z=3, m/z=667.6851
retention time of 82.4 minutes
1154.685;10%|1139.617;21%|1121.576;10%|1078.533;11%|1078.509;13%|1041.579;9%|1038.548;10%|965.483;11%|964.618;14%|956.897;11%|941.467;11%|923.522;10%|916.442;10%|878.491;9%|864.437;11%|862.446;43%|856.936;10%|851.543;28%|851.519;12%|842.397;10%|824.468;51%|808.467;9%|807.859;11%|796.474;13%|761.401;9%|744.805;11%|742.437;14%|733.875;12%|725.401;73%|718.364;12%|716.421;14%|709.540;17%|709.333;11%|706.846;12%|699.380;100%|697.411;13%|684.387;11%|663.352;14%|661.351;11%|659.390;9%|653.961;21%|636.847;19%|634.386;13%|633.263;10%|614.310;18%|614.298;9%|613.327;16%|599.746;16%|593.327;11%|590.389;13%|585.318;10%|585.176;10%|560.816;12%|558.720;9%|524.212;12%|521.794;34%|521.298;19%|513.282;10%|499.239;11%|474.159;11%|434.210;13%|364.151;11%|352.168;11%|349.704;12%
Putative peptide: FHVDIIVVDTYPFNPPK
Estimated confidence: high
Error: -3.6 ppm; Explained intensity: 33%; Bond coverage: 7 of 16; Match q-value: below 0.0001; Neutral mass: 2000.033 Da; Order taken from the database: F1-D4, P12-K17
Peak identities: 699.380 [y6], 862.446 [y7], 1078.509 [y9], 499.239 [b4], 725.401 [b6], 824.468 [b7], 923.522 [b8], 1038.548 [b9], 1139.617 [b10], 796.474 [a7]

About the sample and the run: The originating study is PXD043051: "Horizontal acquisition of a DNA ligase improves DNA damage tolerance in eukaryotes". The biological source of the sample is Adineta vaga. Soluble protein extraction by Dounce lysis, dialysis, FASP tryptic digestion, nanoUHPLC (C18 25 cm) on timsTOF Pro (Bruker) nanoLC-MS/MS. Conditions of this sample: material: whole animal soluble protein extract. The sample was digested using trypsin. What were the spectra measured on? timsTOF Pro.